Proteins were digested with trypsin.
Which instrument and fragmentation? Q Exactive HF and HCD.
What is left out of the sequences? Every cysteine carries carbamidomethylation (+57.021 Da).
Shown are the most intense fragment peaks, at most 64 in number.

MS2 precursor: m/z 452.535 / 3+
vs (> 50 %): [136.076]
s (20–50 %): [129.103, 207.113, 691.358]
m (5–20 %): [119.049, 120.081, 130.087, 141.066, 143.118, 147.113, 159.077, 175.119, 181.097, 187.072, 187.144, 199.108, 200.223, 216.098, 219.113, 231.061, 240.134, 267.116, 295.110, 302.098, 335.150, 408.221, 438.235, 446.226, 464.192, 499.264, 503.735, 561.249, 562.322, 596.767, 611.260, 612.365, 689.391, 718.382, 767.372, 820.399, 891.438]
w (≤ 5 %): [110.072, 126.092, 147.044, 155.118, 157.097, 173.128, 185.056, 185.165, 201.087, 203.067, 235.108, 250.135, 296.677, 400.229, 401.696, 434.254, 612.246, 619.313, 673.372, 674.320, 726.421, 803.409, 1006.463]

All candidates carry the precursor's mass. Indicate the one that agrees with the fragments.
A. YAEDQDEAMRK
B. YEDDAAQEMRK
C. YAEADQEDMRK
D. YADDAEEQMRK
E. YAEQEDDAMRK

The answer is YADDAEEQMRK, option D.

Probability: 0.99
Peak identities: 147.113 is y(1), 434.254 is y(3), 691.358 is y(5), 820.399 is y(6), 891.438 is y(7), 446.226 is y(7) 2+, 1006.463 is y(8), 503.735 is y(8) 2+, 561.249 is y(9) 2+, 596.767 is y(10) 2+, 235.108 is b(2), 129.103 is y(1)-H2O, 130.087 is y(1)-NH3, 401.696 is y(6)-H2O 2+, 207.113 is a(2), 159.077 is internal-AD-CO, 187.072 is internal-AD, 201.087 is internal-AE, 203.067 is internal-DD-CO, 231.061 is internal-DD, 302.098 is internal-ADD, 136.076 is imm. Y